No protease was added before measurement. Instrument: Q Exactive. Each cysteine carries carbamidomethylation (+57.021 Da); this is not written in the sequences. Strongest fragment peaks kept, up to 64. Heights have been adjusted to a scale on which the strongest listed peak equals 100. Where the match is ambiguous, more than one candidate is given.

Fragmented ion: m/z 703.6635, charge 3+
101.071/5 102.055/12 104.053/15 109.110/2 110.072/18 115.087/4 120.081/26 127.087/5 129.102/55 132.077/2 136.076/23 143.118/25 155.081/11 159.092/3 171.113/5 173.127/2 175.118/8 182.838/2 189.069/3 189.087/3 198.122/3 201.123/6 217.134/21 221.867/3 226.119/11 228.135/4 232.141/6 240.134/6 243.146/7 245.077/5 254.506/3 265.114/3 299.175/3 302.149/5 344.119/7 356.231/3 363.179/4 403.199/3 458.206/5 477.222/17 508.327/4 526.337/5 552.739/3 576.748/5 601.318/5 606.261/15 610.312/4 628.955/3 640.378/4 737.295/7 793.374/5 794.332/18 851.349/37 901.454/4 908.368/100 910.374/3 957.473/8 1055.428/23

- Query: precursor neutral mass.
  Subtract 1.00728 from the m/z and multiply the result by 3: 2107.969 Da.

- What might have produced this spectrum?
  GINKIGGMEGPFGGGMENMGR (confidence 0.99)

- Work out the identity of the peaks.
  175.118 (y1), 232.141 (y2), 363.179 (y3), 477.222 (y4), 606.261 (y5), 737.295 (y6), 794.332 (y7), 851.349 (y8), 908.368 (y9), 1055.428 (y10), 576.748 (y11^2+), 171.113 (b2), 526.337 (b5), 640.378 (b7), 957.473 (b10), 198.122 (b4-H2O^2+), 508.327 (b5-H2O), 143.118 (a2), 127.087 (GP-CO internal), 155.081 (GP internal), 189.069 (GM internal), 228.135 (IN internal), 243.146 (NK internal), 302.149 (GPF internal), 356.231 (INK internal), 102.055 (Imm-E), 104.053 (Imm-M), 120.081 (Imm-F)

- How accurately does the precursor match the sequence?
  Against the calculated m/z of 703.6607, the error is +4.0 ppm.

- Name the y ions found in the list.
  y1, y2, y3, y4, y5, y6, y7, y8, y9, y10 and y11.

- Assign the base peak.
  m/z 908.368 corresponds to y9, i.e. the last 9 residues (GGGMENMGR), charge 1+.